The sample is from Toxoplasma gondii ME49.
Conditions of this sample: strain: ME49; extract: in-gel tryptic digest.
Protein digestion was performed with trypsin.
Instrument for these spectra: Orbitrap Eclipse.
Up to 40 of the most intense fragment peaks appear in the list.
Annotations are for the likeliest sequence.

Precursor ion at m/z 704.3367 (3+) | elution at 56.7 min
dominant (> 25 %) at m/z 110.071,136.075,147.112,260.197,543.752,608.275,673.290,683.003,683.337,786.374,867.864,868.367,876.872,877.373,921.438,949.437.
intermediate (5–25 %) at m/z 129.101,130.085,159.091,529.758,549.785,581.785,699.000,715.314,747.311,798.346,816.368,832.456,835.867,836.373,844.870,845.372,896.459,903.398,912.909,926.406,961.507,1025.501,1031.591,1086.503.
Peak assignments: 110.071 -> H immonium | 129.101 -> y(1)-H2O | 130.085 -> y(1)-NH3 | 136.075 -> Y immonium | 147.112 -> y(1) | 260.197 -> y(2) | 543.752 -> b(9)++ | 549.785 -> y(10)-CH4SO++ | 581.785 -> y(10)++ | 608.275 -> b(10)++ | 673.290 -> b(6) | 683.003 -> precursor-CH4SO+++ | 747.311 -> b(12)++ | 786.374 -> b(7) | 832.456 -> y(8)-CH4SO | 867.864 -> b(15)-H2O++ | 868.367 -> b(15)-H2O++ isotope | 876.872 -> b(15)++ | 877.373 -> b(15)++ isotope | 896.459 -> y(8) | 921.438 -> a(8) | 926.406 -> b(16)++ | 949.437 -> b(8) | 961.507 -> y(9)-CH4SO | 1025.501 -> y(9) | 1086.503 -> b(9)
Assignment: TREGNDLYHEMM(ox)TTGVIK
How sure: leaning
Also possible: TREGNDLYHEM(ox)MTTGVIK [doubtful]
Organism: Toxoplasma gondii